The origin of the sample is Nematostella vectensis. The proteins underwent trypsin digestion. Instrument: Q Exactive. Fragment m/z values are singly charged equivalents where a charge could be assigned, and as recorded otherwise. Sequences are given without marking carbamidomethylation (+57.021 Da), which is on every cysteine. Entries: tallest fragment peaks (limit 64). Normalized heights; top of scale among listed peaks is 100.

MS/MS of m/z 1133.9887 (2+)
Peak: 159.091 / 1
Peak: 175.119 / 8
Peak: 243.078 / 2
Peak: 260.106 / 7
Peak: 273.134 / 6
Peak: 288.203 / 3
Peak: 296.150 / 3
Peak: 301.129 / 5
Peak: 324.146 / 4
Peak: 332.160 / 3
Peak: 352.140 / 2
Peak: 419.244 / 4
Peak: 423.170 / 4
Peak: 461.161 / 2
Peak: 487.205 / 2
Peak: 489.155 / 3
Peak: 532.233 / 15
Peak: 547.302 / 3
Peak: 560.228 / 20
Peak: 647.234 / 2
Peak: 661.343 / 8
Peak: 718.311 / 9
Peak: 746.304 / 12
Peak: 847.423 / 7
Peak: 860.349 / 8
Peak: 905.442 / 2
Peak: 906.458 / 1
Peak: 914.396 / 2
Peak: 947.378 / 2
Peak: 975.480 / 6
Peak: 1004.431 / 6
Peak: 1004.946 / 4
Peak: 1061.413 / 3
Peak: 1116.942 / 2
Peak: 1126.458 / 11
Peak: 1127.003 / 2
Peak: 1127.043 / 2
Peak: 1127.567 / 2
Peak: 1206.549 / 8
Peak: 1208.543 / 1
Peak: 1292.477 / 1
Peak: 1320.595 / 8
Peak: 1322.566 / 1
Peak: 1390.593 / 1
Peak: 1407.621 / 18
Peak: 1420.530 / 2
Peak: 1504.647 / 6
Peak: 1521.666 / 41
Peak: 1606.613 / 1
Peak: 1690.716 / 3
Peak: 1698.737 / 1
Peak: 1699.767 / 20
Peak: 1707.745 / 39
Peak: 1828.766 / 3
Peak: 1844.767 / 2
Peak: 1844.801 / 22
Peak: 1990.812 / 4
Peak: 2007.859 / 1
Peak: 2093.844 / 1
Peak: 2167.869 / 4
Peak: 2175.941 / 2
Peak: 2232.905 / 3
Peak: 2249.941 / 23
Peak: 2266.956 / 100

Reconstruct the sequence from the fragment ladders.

Precursor neutral mass is 2265.963 Da (m/z 1133.9887, charge state 2+).

y series, C-terminal end first, starting from the mass of water plus a proton (19.018):
y1 175.119: +156.101 = R
y2 288.203: +113.084 = L/I
y3 419.244: +131.041 = M
y4 547.302: +128.058 = Q
y5 661.343: +114.041 = N
y6 847.423: +186.080 = W
y7 975.480: +128.057 = Q
y9 1206.549: +231.069 = possibly A + C(+57.02) (order not shown)
y10 1320.595: +114.046 = N
y11 1407.621: +87.026 = S
y12 1521.666: +114.045 = N
y13 1707.745: +186.079 = W
y14 1844.801: +137.056 = H
y15 2007.859: +163.058 = Y
Delta (MH+ - last y): 259.11 = possibly C(+57.02) + V, or M + Q (order not shown)

Reading from the N-terminal end, the b series starts at a proton (1.007):
b2 260.106: +259.099 = possibly C(+57.02) + V, or M + Q (order not shown)
b3 423.170: +163.064 = Y
b4 560.228: +137.058 = H
b5 746.304: +186.076 = W
b6 860.349: +114.045 = N
b7 947.378: +87.029 = S
b8 1061.413: +114.035 = N
b10 1292.477: +231.064 = possibly A + C(+57.02) (order not shown)
b11 1420.530: +128.053 = Q
b12 1606.613: +186.083 = W

That gives [259.099 Da]YHWNSN[231.064 Da]QWNQMLR; these steps do not settle the rest. L = Leu or Ile.

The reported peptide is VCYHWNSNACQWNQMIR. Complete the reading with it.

VC[Carbamidomethyl] weighs 259.099, for the gap of 259.099.
AC[Carbamidomethyl] weighs 231.068, for the gap of 231.064.
Whole peptide: calculated 2265.962 Da, measured 2265.963.

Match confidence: 0.99
Ion assignments: 175.119: y1; 288.203: y2; 419.244: y3; 547.302: y4; 661.343: y5; 847.423: y6; 975.480: y7; 1206.549: y9; 1320.595: y10; 1407.621: y11; 1521.666: y12; 1707.745: y13; 1844.801: y14; 2007.859: y15; 1004.431: y15++; 2167.869: y16; 260.106: b2; 423.170: b3; 560.228: b4; 746.304: b5; 860.349: b6; 947.378: b7; 1061.413: b8; 1292.477: b10; 1420.530: b11; 1606.613: b12; 1390.593: y11-NH3; 1504.647: y12-NH3; 1690.716: y13-NH3; 914.396: y14-NH3++; 1990.812: y15-NH3; 532.233: a4; 718.311: a5; 2266.956: p; 273.134: internal-YH-CO; 296.150: internal-HW-CO; 301.129: internal-YH; 324.146: internal-HW; 461.161: internal-CYH; 487.205: internal-YHW; 647.234: internal-CYHW; 159.091: imm W